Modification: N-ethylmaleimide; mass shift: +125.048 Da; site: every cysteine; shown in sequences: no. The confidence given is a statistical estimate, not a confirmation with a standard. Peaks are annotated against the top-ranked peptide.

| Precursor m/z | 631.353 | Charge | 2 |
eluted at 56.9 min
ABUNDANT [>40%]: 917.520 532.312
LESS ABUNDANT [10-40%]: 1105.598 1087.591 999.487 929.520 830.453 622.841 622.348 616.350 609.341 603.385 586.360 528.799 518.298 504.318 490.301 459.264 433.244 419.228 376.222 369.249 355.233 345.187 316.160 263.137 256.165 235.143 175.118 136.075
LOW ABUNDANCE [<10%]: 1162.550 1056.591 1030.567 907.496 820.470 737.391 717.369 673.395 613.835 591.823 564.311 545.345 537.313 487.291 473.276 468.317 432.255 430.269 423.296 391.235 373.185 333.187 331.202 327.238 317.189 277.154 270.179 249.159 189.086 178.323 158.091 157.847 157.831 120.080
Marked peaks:
ion	m/z
y1	175.12
y3	333.19
y4	432.26
y5	545.35
y6	673.40
y7	820.47
y8	917.52
y8(2+)	459.26
y9(2+)	537.31
b2	189.09
b3	345.19
b6	717.37
b7	830.45
b8	929.52
b9	1030.57
b10	1087.59
y1-NH3	158.09
y3-NH3	316.16
y9-NH3	1056.59
y9-NH3(2+)	528.80
a3	317.19
p-H2O(2+)	622.35
p-NH3(2+)	622.84
internal PFQ	373.19
imm(F)	120.08
Top candidate: STRPFQLVTGR (confidence 99%)
Elemental formula: C55H92N18O16; Calculated monoisotopic mass: 1260.6939 Da; Observed mass: 1260.691 Da; Order not fixed by the main ion series: S1-T2

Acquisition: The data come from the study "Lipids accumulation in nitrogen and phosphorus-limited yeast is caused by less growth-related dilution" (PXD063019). Species in the dataset: Yarrowia lipolytica and Rhodotorula toruloides. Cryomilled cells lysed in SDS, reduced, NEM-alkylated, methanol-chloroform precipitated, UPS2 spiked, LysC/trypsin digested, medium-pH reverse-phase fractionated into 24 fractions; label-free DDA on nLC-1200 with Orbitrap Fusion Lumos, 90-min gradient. Recorded for this sample: strain: IFO0880; material: cells; method: label-free data-dependent acquisition, Orbitrap Fusion Lumos. For digestion, trypsin was used. The fragmentation method was HCD.